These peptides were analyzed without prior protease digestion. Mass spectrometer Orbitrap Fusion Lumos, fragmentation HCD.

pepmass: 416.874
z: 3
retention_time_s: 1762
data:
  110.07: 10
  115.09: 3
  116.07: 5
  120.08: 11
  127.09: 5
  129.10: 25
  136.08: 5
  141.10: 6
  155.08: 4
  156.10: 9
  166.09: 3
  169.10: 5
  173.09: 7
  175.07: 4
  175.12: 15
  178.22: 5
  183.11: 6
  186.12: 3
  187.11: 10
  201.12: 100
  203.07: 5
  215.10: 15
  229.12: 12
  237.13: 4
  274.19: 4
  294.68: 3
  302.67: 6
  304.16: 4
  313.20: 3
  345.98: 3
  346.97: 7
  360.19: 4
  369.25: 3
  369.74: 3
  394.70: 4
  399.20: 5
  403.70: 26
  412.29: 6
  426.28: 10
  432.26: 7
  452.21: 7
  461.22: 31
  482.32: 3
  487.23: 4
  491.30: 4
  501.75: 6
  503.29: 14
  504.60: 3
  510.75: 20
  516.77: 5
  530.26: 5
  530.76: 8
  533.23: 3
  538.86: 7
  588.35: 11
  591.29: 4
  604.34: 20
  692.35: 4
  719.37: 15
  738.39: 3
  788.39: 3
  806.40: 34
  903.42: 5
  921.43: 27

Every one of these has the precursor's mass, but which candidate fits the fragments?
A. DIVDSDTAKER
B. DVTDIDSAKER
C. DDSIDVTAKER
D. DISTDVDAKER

Select A (DIVDSDTAKER). b and y ions matched to peaks: 14 for A, 5 for B, 6 for C and 6 for D.

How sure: 99%
Peak identities: 201.12 is a(2); 806.40 is y(7); 461.22 is y(8) 2+; 921.43 is y(8); 403.70 is y(7) 2+; 510.75 is y(9) 2+; 604.34 is y(5); 175.12 is y(1); 719.37 is y(6); 215.10 is int(VD); 503.29 is y(4); 229.12 is b(2); 187.11 is int(VD-CO); 452.21 is y(8)-H2O 2+; 432.26 is y(3); 173.09 is int(TA); 302.67 is y(5) 2+; 501.75 is y(9)-H2O 2+; 903.42 is y(8)-H2O; 203.07 is int(DS); 155.08 is int(TA-H2O); 360.19 is y(6) 2+; 304.16 is y(2); 394.70 is y(7)-H2O 2+; 175.07 is int(DS-CO); 788.39 is y(7)-H2O